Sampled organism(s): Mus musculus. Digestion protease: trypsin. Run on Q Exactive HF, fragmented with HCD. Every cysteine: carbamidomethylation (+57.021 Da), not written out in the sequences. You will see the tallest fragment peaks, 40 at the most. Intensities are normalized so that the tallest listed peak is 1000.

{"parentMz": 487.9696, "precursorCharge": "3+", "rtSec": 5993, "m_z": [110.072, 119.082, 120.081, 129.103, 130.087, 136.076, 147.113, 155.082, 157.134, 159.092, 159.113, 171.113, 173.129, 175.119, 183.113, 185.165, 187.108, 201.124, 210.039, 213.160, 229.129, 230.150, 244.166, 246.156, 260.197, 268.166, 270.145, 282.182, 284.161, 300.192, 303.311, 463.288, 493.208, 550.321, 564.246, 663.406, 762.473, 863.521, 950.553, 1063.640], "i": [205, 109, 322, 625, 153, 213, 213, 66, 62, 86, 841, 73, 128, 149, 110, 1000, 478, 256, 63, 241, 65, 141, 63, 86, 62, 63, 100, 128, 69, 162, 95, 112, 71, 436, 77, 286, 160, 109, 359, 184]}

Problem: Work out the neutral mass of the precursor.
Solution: (m/z − 1.00728) × 3 = 1460.887 Da.

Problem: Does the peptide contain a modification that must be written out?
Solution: Negative.

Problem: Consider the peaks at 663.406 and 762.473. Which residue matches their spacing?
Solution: The separation is 99.067, consistent with valine (V) at residue mass 99.068.

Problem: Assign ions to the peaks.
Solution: 147.113: y1+ +K | 463.288: y4+ +STK | 550.321: y5+ +S | 663.406: y6+ +I | 762.473: y7+ +V | 863.521: y8+ +T | 950.553: y9+ +S | 1063.640: y10+ +L | 213.160: b2+ +LV | 300.192: b3+ +S | 129.103: y1-H2O+ | 130.087: y1-NH3+ | 282.182: b3-H2O+ | 185.165: a2+ | 159.113: internal-VS-CO | 173.129: internal-LS-CO | 183.113: internal-LS-H2O | 187.108: internal-VS | 201.124: internal-LS | 230.150: internal-TK

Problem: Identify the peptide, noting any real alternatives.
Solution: LVSVLSTVISSTKK
Certainty: very high, 99%
Close rivals: none close